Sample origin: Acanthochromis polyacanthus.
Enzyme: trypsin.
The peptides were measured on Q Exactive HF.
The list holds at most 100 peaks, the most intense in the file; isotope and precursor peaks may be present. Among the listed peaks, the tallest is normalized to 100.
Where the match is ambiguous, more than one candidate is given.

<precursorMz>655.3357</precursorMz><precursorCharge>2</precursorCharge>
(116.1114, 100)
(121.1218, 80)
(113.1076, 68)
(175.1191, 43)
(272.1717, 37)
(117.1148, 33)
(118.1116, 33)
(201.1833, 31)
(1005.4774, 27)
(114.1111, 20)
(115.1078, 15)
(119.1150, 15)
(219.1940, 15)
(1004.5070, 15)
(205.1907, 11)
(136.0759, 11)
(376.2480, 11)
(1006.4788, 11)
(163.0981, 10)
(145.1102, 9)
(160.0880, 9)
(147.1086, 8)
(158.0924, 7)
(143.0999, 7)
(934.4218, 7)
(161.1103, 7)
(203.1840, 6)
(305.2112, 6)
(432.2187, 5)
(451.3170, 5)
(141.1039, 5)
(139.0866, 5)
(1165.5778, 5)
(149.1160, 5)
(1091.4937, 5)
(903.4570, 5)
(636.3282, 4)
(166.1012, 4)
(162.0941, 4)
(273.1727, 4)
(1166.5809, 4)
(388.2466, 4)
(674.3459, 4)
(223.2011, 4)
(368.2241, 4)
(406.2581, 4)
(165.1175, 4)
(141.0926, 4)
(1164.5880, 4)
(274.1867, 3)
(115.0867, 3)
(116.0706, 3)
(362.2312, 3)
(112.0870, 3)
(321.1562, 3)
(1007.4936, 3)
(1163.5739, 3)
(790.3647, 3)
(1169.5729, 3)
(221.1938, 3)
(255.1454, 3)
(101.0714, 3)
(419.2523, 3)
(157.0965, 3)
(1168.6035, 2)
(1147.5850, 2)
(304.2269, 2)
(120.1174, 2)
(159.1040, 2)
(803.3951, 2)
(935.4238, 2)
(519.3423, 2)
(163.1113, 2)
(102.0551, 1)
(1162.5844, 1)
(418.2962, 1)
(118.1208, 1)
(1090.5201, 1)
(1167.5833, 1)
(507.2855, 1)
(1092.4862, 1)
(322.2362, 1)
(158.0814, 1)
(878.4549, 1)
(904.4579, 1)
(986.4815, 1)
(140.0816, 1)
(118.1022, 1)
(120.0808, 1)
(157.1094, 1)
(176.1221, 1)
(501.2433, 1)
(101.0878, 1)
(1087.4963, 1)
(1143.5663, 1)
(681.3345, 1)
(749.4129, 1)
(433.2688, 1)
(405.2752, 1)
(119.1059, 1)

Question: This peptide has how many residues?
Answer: Number of residues: 8.

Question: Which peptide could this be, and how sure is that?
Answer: [iTRAQ8plex]-AMELEQER
Probability: 99%

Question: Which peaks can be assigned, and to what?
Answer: 101.0714 = immonium Q, 102.0551 = immonium E, 112.0870 = immonium R-17, 113.1076 = reporter ion, 114.1111 = reporter ion, 115.1078 = reporter ion, 116.1114 = reporter ion, 117.1148 = reporter ion, 118.1022 = reporter ion, 118.1116 = reporter ion, 118.1208 = reporter ion, 119.1059 = reporter ion, 119.1150 = reporter ion, 120.1174 = reporter ion, 121.1218 = reporter ion, 157.1094 = y1-18, 158.0924 = y1-17, 175.1191 = y1, 176.1221 = y1 isotope, 305.2112 = intact tag, 376.2480 = b1, 432.2187 = y3, 507.2855 = b2, 636.3282 = b3, 674.3459 = y5, 749.4129 = b4, 803.3951 = y6, 878.4549 = b5, 934.4218 = y7, 935.4238 = y7 isotope